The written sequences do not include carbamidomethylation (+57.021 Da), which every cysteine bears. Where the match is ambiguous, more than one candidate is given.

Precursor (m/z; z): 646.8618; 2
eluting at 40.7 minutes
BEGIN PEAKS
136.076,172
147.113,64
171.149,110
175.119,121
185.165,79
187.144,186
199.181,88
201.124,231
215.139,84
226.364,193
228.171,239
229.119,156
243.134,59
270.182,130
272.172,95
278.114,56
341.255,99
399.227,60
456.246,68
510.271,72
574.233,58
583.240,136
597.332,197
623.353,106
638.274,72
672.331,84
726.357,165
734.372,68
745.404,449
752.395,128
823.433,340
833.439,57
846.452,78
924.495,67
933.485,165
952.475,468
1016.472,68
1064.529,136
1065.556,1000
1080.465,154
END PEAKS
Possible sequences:
- VKLEAEIATYR (very strong)
Calculated monoisotopic mass: 1291.7136 Da
Precursor error: -3.5 ppm
Intensity explained: 49%
Protein: Keratin, type I cytoskeletal 18 (KRT18, P05783)
Position in protein: 371-381
Species: Homo sapiens
Precursor neutral mass: 1291.709 Da
Fragment annotation: 175.119 = y1, 510.271 = y4, 623.353 = y5, 752.395 = y6, 823.433 = y7, 952.475 = y8, 1065.556 = y9, 597.332 = y10++, 228.171 = b2, 341.255 = b3, 215.139 = internal LE-CO, 243.134 = internal LE, 136.076 = immonium Y

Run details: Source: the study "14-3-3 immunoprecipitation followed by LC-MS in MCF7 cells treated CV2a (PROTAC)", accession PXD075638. Sample source (organism): Homo sapiens. The sample: strain: MCF7; material: cells; extract: pan-14-3-3 immunoprecipitation. Protease: trypsin. MS/MS on Orbitrap Exploris 480, fragmentation by HCD.